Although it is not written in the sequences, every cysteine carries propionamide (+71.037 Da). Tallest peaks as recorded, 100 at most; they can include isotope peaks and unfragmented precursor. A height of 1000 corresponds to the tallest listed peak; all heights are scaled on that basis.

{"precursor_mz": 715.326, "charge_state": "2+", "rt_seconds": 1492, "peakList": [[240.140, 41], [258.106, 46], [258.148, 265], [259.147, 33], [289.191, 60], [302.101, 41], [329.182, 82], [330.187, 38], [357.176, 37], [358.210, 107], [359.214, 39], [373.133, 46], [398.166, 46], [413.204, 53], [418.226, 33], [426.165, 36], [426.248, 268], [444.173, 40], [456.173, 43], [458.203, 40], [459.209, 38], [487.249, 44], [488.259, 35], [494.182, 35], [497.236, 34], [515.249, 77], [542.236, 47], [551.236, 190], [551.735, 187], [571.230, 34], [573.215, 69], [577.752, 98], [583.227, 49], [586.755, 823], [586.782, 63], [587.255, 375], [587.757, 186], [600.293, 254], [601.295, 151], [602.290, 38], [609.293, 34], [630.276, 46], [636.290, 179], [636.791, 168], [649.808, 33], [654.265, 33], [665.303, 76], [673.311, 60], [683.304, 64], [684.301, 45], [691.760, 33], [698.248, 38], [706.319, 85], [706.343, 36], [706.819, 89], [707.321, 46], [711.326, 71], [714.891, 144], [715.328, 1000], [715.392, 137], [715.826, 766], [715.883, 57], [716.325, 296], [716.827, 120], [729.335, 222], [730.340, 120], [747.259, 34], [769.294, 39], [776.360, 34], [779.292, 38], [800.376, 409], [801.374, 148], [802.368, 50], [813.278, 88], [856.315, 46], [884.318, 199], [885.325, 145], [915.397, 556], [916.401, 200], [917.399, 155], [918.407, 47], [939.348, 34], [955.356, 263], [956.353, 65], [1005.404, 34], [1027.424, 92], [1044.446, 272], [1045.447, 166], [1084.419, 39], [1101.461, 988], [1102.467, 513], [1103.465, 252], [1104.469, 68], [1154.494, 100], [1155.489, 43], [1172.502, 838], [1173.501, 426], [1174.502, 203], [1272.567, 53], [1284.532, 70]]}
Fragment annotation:
289.19 → y3
426.25 → y4
600.29 → y5
729.34 → y6
800.38 → y7
915.40 → y8
458.20 → y8²⁺
1044.45 → y9
1101.46 → y10
551.24 → y10²⁺
1172.50 → y11
586.76 → y11²⁺
636.29 → y12²⁺
258.15 → b3
329.18 → b4
515.25 → b6
630.28 → b7
571.23 → b11²⁺
711.33 → y6-H2O
1027.42 → y9-NH3
542.24 → y10-H2O²⁺
1154.49 → y11-H2O
577.75 → y11-H2O²⁺
497.24 → b6-H2O
683.30 → b8-H2O
487.25 → a6
706.32 → precursor-H2O²⁺
706.82 → precursor-NH3²⁺
715.33 → precursor²⁺
302.10 → int(GED)
357.18 → int(VAGE)
373.13 → int(AGED)
330.19 → b4+i
551.74 → y10²⁺+i
587.26 → y11²⁺+i
587.76 → y11²⁺+2i
601.30 → y5+i
636.79 → y12²⁺+i
684.30 → b8-H2O+i
707.32 → precursor-NH3²⁺+i
715.83 → precursor²⁺+i
716.33 → precursor²⁺+2i
716.83 → precursor²⁺+3i
730.34 → y6+i
801.37 → y7+i
916.40 → y8+i
917.40 → y8+2i
918.41 → y8+3i
1045.45 → y9+i
1102.47 → y10+i
1103.47 → y10+2i
1104.47 → y10+3i
1155.49 → y11-H2O+i
1173.50 → y11+i
1174.50 → y11+2i
Possible sequences:
* TGVAGEDAECHAAK: very high
Monoisotopic mass: 1428.6303 Da
Share of listed intensity explained: 82%
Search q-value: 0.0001
Source protein: Importin-7 (IPO7, O95373)
Protein positions: 727-740
Termini: one end was not made by the enzyme
Stretches of unproven order: T1-G2, A12-K14

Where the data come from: Source organism: Homo sapiens. Sample details: material: cerebral cortex; clinical group: Alzheimer disease; extract: sarkosyl-insoluble fraction. Proteolysis: trypsin. The experiment used timsTOF Pro as its mass spectrometer.